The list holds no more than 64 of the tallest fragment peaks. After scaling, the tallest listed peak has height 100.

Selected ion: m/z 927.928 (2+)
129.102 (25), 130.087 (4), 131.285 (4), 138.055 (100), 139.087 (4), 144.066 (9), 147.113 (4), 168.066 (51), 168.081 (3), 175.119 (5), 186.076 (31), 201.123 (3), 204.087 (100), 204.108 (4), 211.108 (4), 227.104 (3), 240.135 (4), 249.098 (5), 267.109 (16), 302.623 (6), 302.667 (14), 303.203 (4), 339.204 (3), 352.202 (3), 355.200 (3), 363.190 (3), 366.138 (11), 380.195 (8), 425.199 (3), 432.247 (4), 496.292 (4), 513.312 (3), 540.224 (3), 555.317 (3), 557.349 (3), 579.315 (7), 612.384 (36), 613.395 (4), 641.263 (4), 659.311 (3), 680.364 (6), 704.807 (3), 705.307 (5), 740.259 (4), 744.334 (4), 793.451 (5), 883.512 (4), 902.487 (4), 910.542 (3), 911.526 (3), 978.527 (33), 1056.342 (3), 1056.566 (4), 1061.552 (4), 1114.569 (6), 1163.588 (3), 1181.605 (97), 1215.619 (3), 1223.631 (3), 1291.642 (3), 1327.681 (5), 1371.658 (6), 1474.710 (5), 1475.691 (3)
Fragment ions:
mz,ion
129.102,y1-H2O
130.087,y1-NH3
138.055,HexNAc fragment
144.066,HexNAc fragment
147.113,y1
168.066,HexNAc-2H2O
186.076,HexNAc-H2O
204.087,HexNAc
303.203,y3
366.138,HexHexNAc
432.247,y4
579.315,y5
659.311,b6-NH3
680.364,y6
793.451,y7
978.527,Y0
1181.605,Y1
Best hit: AN[Glycan:HexNAc2Hex2Fuc1]LTFEGVK
Estimated probability: 90%
Also possible: none
Modifications: an N-glycan of composition HexNAc2Hex2Fuc1 on N2; Chemical formula: C78H127N13O38; Monoisotopic mass: 1853.8405 Da; Intensity explained: 67%; Bond coverage: 6 of 8; From protein: Beta-galactosidase (EmuJ_000741700, A0A068Y5S4); Residues the ladder does not order: A1-N2, G7-V8

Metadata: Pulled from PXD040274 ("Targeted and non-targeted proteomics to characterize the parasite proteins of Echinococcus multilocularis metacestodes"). The origin of the sample is Echinococcus multilocularis. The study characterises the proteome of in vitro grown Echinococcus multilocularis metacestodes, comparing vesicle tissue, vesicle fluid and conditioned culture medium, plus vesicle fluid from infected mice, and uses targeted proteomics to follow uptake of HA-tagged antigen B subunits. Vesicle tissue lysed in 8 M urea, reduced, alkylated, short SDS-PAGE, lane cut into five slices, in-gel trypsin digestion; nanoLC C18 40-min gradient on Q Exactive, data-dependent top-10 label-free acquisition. Experimental condition: material: metacestode vesicle tissue; method: nanoLC C18, Q Exactive, data-dependent label-free. Proteolytic enzyme: trypsin. The method of fragmentation was HCD.